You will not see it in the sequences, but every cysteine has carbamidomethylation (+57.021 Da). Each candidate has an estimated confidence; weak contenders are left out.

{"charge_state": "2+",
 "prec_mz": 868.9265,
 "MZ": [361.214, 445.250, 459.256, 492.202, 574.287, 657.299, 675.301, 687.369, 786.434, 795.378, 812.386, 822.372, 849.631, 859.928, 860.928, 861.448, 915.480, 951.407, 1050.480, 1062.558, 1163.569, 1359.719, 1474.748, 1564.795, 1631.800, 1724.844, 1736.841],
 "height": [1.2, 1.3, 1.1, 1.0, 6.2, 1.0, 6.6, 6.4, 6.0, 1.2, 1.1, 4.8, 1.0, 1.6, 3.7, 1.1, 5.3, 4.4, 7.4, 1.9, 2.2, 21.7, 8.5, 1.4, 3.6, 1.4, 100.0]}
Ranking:
#1 FDDPK(+72.02)FEVIDKPQS [good, 90%]
Precursor mass error: +4.6 ppm | Cleavages seen: 10 of 13 | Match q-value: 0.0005 | Taxon: Mus musculus | Neutral mass: 1735.838 Da | Order not shown by the fragments: P4-K5, K11-Q13
Matched peaks: {"y4+": 459.26, "y5+": 574.29, "y6+": 687.37, "y7+": 786.43, "y8+": 915.48, "y9+": 1062.56, "y11+": 1359.72, "y12+": 1474.75, "y13++": 795.38, "b5+": 675.30, "b6+": 822.37, "b7+": 951.41, "b8+": 1050.48, "b9+": 1163.57, "b13+": 1631.80, "b5-H2O+": 657.30, "prec-H2O++": 859.93, "prec+": 1736.84}

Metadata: The sample was prepared from Mus musculus. The sample: material: kidney. Protease for the digest: trypsin. Note that the instrument was timsTOF Pro. Note that fragments of known charge are reported as if singly charged.